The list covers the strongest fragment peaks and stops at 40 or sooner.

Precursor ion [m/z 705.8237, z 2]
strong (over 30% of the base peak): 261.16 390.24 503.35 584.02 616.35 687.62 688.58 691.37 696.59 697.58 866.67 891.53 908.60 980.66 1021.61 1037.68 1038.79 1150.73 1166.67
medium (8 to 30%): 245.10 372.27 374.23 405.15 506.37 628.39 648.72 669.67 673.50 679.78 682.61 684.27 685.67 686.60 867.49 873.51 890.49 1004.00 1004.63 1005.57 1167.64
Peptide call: DEEGNYSLLENK (99%)
Modifications: none; Explained intensity: 68%; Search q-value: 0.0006; Taxon: Clostridioides difficile
Assigned peaks: 245.10 -> b2 | 261.16 -> y2 | 372.27 -> y3-H2O | 374.23 -> b3 | 390.24 -> y3 | 503.35 -> y4 | 584.02 -> y10++ | 616.35 -> y5 | 648.72 -> y11++ | 686.60 -> y6-NH3 | 696.59 -> precursor-H2O++ | 866.67 -> y7 | 867.49 -> y7 isotope | 890.49 -> b8-H2O | 908.60 -> b8 | 980.66 -> y8 | 1004.63 -> b9-NH3 | 1005.57 -> b9-NH3 isotope | 1021.61 -> b9 | 1037.68 -> y9 | 1038.79 -> y9 isotope | 1150.73 -> b10 | 1166.67 -> y10 | 1167.64 -> y10 isotope

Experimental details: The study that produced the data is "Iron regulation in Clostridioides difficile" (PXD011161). The sample derives from Clostridioides difficile 050-P50-2011. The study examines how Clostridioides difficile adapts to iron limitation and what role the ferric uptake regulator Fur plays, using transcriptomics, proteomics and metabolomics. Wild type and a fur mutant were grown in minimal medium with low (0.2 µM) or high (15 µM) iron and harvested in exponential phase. Sample conditions: material: cells (cytoplasmic proteome); genotype: wild type; treatment: high iron; dose: 15 µM iron; time: exponential growth phase; medium: Clostridium difficile minimal medium (CDMM). Proteins were proteolysed with trypsin. The instrument in this experiment was LTQ Orbitrap Elite; ions were fragmented by CID. Low-resolution MS/MS; allow 0.5 m/z on fragment masses.